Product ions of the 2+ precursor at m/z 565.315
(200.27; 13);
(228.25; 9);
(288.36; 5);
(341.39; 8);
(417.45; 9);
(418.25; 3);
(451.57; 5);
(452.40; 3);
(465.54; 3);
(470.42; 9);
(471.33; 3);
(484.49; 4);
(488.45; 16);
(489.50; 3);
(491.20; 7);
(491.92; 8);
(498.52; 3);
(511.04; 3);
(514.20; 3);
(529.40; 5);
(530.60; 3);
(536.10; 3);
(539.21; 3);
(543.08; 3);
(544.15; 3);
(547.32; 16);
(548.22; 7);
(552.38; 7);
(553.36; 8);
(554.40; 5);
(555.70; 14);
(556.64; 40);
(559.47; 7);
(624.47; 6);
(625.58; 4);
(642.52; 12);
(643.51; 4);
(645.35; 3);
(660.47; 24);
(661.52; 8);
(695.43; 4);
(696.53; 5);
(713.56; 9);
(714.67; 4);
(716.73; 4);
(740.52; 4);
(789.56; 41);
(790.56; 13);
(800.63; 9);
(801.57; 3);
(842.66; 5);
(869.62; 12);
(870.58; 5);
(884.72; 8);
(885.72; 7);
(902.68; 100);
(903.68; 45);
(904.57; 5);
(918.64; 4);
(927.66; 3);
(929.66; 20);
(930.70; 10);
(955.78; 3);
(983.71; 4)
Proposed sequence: NILETAAELR (firm)
Modifications: none
Molecular formula: C48H84N14O17
Theoretical neutral mass: 1128.6139 Da
Matched intensity: 66%
Measured neutral mass: 1128.615 Da
Order taken from the database: N1-I2
Annotated peaks:
ion	m/z
a2	200.27
b2	228.25
y2	288.36
b3	341.39
y3	417.45
y3 13C	418.25
b4	470.42
y4	488.45
y4 13C	489.50
b5-18	553.36
precursor-18^2	556.64
y5	559.47
b6-18	624.47
b6	642.52
y6	660.47
y6 13C	661.52
b7-18	695.43
b7-17	696.53
b7	713.56
b7 13C	714.67
y7	789.56
y7 13C	790.56
b8	842.66
y8-18	884.72
y8	902.68
y8 13C	903.68
a9	927.66
b9	955.78

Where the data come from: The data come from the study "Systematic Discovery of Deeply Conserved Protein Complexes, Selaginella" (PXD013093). Organism of origin: Selaginella moellendorffii. Experimental condition: run type: fraction series; material: green tissue; extract: native protein extract, size exclusion chromatography; fraction: SEC fraction 05. The peptides come from proteins digested with trypsin. Mass spectrometer used: Orbitrap Fusion Lumos. Low-resolution MS/MS; allow 0.5 m/z on fragment masses.